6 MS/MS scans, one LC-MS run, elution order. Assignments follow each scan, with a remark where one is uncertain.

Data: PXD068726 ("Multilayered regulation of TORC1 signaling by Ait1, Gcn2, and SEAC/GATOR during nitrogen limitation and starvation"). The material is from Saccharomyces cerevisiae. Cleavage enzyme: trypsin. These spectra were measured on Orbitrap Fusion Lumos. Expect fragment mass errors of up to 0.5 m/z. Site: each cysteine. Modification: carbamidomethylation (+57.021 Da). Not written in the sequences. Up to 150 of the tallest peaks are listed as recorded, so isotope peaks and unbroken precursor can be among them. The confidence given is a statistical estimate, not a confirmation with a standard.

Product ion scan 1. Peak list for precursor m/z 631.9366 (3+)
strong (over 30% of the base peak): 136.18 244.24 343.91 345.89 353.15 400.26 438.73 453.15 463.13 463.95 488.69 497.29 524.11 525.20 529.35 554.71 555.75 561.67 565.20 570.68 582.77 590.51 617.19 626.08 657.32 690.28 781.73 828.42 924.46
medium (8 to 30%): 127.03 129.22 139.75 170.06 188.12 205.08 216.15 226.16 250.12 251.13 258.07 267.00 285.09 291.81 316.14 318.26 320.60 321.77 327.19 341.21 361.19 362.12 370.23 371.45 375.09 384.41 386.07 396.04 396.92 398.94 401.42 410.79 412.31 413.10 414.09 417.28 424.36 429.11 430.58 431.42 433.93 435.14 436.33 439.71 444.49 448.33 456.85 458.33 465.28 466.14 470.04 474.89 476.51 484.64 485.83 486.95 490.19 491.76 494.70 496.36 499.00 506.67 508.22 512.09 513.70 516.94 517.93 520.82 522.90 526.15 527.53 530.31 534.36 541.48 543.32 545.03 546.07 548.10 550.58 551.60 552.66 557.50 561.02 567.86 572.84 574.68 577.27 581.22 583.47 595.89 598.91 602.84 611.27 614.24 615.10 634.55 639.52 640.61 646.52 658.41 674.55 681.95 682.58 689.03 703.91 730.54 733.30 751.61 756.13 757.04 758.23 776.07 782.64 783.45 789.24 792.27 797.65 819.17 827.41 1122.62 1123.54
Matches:
  NTS(+79.97)YQES(+79.97)PGLQERPK [0.65]
  NT(+79.97)SYQES(+79.97)PGLQERPK [0.20]
  NTSY(+79.97)QES(+79.97)PGLQERPK [0.10]
Protein's organism: Saccharomyces cerevisiae | Neutral mass: 1892.788 Da
Matched peaks for the leading candidate:
- 244.24: y2
- 400.26: y3
- 529.35: y4
- 657.32: y5
- 827.41: y7
- 924.46: y8
- 463.13: y8^2
- 216.15: b2
- 534.36: b8^2
- 497.29: y9-H3PO4^2
- 285.09: b3-H3PO4
- 525.20: b8-H2O^2
- 188.12: a2
- 626.08: parent-H2O^3
- 136.18: Y immonium
- 401.42: y3 isotope
- 530.31: y4 isotope
- 658.41: y5 isotope

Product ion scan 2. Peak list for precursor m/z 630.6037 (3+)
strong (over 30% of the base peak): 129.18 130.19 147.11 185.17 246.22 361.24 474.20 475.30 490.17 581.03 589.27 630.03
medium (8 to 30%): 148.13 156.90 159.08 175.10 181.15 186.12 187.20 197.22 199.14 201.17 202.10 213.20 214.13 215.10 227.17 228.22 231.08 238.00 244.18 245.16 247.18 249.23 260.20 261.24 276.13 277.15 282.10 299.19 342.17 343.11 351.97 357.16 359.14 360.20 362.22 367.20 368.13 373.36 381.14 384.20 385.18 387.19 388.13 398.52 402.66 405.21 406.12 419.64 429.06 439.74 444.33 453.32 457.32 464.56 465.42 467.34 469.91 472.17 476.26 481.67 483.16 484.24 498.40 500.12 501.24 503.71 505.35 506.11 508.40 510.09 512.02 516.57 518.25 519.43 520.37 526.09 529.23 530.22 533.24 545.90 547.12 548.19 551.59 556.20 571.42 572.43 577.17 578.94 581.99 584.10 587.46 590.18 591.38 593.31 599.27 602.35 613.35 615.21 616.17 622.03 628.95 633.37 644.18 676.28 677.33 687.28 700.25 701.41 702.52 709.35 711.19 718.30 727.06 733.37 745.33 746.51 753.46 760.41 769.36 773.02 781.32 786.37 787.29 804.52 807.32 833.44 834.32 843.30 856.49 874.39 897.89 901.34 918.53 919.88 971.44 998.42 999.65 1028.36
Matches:
  KFEIDNGNES(+79.97)GEEDVK [0.99]
Matched intensity: 24% | Protein's organism: Saccharomyces cerevisiae | Neutral mass: 1888.789 Da | Residues the ladder does not order: K1-F2, G7-E9, G11-E12
Matched peaks:
- 147.11: y1
- 246.22: y2
- 361.24: y3
- 490.17: y4
- 676.28: y6
- 843.30: y7
- 572.43: y10^2
- 276.13: b2
- 405.21: b3
- 518.25: b4
- 633.37: b5
- 129.18: y1-H2O
- 745.33: y7-H3PO4
- 387.19: b3-H2O
- 786.37: b7-H2O
- 362.22: y3 isotope
- 677.33: y6 isotope
- 746.51: y7-H3PO4 isotope

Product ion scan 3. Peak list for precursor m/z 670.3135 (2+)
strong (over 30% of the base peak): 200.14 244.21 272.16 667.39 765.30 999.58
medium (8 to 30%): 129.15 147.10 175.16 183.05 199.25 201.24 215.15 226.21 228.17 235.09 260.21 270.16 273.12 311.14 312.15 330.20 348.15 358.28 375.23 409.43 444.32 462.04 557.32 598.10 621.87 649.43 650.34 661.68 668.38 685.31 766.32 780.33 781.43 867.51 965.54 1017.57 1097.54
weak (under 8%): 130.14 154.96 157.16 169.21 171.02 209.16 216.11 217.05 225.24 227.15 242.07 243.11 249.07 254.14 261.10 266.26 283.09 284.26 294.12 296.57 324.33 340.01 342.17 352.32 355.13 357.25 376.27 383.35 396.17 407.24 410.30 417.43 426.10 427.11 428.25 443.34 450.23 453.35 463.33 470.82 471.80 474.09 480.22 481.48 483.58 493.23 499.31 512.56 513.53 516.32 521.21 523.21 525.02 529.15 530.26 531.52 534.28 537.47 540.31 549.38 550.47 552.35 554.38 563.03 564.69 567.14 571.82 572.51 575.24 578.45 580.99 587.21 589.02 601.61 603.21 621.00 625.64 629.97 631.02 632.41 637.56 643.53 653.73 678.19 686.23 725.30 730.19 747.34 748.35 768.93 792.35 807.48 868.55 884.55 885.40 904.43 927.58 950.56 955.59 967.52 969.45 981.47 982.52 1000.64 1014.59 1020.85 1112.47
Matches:
  NLM(+15.99)SLPTNT(+79.97)PR [0.95]
  NLM(+15.99)SLPT(+79.97)NTPR [0.05]
Matched intensity: 27% | Protein's organism: Saccharomyces cerevisiae | Neutral mass: 1338.612 Da | Residues the ladder does not order: N1-L2, S4-L5, P6-T7, N8-T9
Matched peaks for the leading candidate:
- 175.16: y1
- 272.16: y2
- 567.14: y4
- 765.30: y6
- 965.54: y8
- 1112.47: y9
- 228.17: b2
- 375.23: b3
- 575.24: b5
- 157.16: y1-H2O
- 254.14: y2-H2O
- 355.13: y3-H3PO4
- 667.39: y6-H3PO4
- 747.34: y6-H2O
- 867.51: y8-H3PO4
- 1014.59: y9-H3PO4
- 357.25: b3-H2O
- 358.28: b3-NH3
- 557.32: b5-H2O
- 200.14: a2
- 376.27: b3 isotope
- 766.32: y6 isotope
- 868.55: y8-H3PO4 isotope

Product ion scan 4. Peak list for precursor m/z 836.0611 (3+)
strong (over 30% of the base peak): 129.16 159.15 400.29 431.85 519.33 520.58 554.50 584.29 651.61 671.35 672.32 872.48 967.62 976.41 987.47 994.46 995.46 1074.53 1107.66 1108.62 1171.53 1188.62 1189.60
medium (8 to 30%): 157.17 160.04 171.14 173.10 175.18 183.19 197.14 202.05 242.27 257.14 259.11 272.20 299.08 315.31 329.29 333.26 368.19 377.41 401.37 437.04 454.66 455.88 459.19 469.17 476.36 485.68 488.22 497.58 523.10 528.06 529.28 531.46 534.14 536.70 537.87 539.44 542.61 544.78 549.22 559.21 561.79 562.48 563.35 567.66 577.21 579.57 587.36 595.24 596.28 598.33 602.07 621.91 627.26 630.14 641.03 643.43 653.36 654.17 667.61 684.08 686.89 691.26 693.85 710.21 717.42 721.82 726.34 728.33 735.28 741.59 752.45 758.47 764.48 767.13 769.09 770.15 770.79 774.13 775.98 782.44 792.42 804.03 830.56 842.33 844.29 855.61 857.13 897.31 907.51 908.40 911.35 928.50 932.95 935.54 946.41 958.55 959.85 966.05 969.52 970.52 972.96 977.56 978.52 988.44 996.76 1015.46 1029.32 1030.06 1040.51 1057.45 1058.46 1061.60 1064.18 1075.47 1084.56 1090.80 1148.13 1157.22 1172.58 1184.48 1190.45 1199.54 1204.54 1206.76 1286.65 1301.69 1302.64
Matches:
  KLSFTGGTDSILNSDNSSDS(+79.97)PRK [0.98]
Matched intensity: 34% | Protein's organism: Saccharomyces cerevisiae | Neutral mass: 2505.161 Da | Residues the ladder does not order: G6-T8, N13-S20, P21-K23
Matched peaks:
- 400.29: y3
- 1286.65: y11
- 1189.60: y22^2
- 242.27: b2
- 329.29: b3
- 476.36: b4
- 577.21: b5
- 792.42: b8
- 907.51: b9
- 994.46: b10
- 1107.66: b11
- 554.50: b11^2
- 129.16: y1-H2O
- 584.29: y5-H3PO4
- 671.35: y6-H3PO4
- 758.47: y7-H3PO4
- 872.48: y8-H3PO4
- 987.47: y9-H3PO4
- 1074.53: y10-H3PO4
- 651.61: y12-H3PO4^2
- 976.41: b10-H2O
- 1171.53: b22-H2O^2
- 691.26: b7 or y12-H2O^2
- 769.09: b15^2 or y6
- 970.52: y8 or b19^2
- 401.37: y3 isotope
- 977.56: b10-H2O isotope
- 988.44: y9-H3PO4 isotope
- 995.46: b10 isotope
- 1075.47: y10-H3PO4 isotope
- 1108.62: b11 isotope

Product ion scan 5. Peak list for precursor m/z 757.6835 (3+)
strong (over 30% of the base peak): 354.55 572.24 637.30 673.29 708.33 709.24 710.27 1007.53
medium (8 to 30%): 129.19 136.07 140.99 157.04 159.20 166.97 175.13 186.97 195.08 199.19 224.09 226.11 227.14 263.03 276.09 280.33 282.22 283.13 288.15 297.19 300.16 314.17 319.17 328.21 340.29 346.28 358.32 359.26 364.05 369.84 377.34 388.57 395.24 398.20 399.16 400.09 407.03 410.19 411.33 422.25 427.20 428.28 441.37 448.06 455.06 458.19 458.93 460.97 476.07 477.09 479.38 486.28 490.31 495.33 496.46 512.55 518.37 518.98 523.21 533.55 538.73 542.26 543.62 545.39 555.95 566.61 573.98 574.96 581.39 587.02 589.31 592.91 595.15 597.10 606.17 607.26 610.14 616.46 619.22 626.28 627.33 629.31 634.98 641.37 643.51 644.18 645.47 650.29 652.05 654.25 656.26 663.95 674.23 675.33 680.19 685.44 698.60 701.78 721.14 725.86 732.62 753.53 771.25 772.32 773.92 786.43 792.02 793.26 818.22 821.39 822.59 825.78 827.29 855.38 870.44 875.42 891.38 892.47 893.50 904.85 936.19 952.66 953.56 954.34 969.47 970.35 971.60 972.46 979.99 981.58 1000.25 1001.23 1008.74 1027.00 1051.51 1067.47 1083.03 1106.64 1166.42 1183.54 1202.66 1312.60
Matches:
  HGSLQGGAIADVNS(+79.97)ITNS(+79.97)LTR [0.80]
  HGSLQGGAIADVNS(+79.97)ITNSLT(+79.97)R [0.15]
Protein's organism: Saccharomyces cerevisiae | Neutral mass: 2270.029 Da
Matched peaks for the leading candidate:
- 175.13: y1
- 276.09: y2
- 771.25: y6
- 1051.51: y8
- 725.86: y12^2
- 195.08: b2
- 395.24: b4
- 523.21: b5
- 637.30: b7
- 708.33: b8
- 354.55: b8^2
- 821.39: b9
- 411.33: b9^2
- 892.47: b10
- 1007.53: b11
- 1106.64: b12
- 572.24: y5-H3PO4
- 673.29: y6-H3PO4
- 786.43: y7-H3PO4
- 645.47: b14-H3PO4^2
- 1067.47: y9-H3PO4 or y20^2
- 674.23: y6-H3PO4 isotope
- 709.24: b8 isotope
- 772.32: y6 isotope

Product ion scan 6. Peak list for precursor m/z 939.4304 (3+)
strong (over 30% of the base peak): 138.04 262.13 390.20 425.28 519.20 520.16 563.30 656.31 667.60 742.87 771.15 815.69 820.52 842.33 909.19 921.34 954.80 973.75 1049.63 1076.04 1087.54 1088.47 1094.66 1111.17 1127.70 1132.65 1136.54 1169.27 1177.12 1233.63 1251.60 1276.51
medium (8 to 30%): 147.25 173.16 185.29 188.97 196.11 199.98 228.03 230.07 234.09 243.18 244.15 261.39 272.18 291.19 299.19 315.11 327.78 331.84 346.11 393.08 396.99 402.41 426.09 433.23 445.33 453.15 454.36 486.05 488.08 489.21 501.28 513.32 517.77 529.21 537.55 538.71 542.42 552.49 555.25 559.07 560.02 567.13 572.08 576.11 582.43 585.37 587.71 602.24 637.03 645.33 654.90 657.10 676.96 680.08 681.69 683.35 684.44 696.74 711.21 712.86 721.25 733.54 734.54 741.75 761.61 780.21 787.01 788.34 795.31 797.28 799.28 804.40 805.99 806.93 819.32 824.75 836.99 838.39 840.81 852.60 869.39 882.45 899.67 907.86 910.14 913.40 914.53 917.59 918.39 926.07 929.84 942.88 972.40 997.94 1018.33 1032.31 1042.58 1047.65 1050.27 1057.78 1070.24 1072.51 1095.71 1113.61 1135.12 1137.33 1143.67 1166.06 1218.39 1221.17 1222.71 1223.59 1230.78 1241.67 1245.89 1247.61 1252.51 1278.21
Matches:
  NKS(+79.97)IS(+79.97)TLNLFSTVDSQTSNVGSNSR [0.35]
  NKS(+79.97)IST(+79.97)LNLFSTVDSQTSNVGSNSR [0.20]
  NKSIS(+79.97)T(+79.97)LNLFSTVDSQTSNVGSNSR [0.20]
  NKSIS(+79.97)TLNLFS(+79.97)TVDSQTSNVGSNSR [0.05]
Protein's organism: Saccharomyces cerevisiae | Neutral mass: 2815.269 Da
Matched peaks for the leading candidate:
- 262.13: y2
- 520.16: y5
- 820.52: y8
- 921.34: y9
- 1049.63: y10
- 1136.54: y11
- 1251.60: y12
- 243.18: b2
- 1018.33: b8
- 1042.58: b18^2
- 1221.17: b22^2
- 1278.21: b23^2
- 425.28: b4-H3PO4
- 1252.51: y12 isotope